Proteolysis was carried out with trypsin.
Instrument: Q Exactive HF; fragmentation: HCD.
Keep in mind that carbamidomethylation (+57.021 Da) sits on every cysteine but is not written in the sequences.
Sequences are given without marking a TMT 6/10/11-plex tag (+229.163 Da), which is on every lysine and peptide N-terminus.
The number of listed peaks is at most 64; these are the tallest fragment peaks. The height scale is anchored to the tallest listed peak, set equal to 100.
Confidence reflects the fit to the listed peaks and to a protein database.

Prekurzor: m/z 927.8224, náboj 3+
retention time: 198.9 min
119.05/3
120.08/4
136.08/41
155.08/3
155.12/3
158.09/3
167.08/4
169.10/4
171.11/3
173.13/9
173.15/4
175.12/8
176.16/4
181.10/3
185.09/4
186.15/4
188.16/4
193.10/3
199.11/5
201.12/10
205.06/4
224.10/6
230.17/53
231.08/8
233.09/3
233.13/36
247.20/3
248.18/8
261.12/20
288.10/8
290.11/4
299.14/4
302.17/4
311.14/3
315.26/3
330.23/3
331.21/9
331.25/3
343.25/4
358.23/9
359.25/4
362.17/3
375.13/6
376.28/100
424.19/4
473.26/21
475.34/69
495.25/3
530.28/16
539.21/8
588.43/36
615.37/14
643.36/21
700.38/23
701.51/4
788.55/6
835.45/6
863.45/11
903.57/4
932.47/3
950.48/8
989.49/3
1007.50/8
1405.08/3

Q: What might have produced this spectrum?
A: QDGIGYSGM(+15.99)TVTPYYDSLLVK (confidence 0.99)

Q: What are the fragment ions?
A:
136.08 Imm-Y
171.11 GI internal
173.13 TV-CO internal
181.10 TP-H2O internal
199.11 TP internal
201.12 TV internal
205.06 GM(+15.99) internal
230.17 whole tag
233.13 PY-CO internal
261.12 PY internal
302.17 TVT internal
330.23 a1
358.23 b1
359.25 y1-NH3
362.17 TPY internal
376.28 y1
424.19 PYY internal
473.26 b2
475.34 y2
530.28 b3
539.21 PYYD internal
588.43 y3
615.37 a4
643.36 b4
700.38 b5
701.51 y4
788.55 y5
835.45 a6
863.45 b6
903.57 y6
932.47 b7-H2O
950.48 b7
989.49 b8-H2O
1007.50 b8

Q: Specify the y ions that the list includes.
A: y1, y2, y3, y4, y5 and y6.